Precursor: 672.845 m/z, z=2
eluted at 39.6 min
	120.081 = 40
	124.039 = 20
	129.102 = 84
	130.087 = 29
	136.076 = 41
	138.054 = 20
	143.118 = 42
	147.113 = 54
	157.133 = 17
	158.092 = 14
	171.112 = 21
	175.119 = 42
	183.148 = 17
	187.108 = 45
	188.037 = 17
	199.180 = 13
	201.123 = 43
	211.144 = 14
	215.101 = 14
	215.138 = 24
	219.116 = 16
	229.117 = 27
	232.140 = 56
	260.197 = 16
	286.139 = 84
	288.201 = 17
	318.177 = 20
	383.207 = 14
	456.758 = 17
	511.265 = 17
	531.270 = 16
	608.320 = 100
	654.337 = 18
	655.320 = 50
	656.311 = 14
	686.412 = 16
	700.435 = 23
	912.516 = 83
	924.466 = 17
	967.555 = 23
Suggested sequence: DLGM[Oxidation]PDGVLINGK [99%]
Mods: oxidation on M4; Chemical formula: C57H97N15O20S; Theoretical neutral mass: 1343.6755 Da; Matched intensity: 41%; Cleavages seen: 6 of 12; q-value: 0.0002; Neutral mass: 1343.675 Da
Explained peaks: 147.113 (y1); 318.177 (y3); 700.435 (y7); 912.516 (y9); 456.758 (y9++); 229.117 (b2); 286.139 (b3); 129.102 (y1-H2O); 130.087 (y1-NH3); 187.108 (y2-NH3); 201.123 (a2)

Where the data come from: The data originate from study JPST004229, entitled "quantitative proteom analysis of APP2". The analysed material came from Arabidopsis thaliana. The enzyme used for digestion was trypsin. Spectra were recorded on Orbitrap Exploris 480 using HCD fragmentation.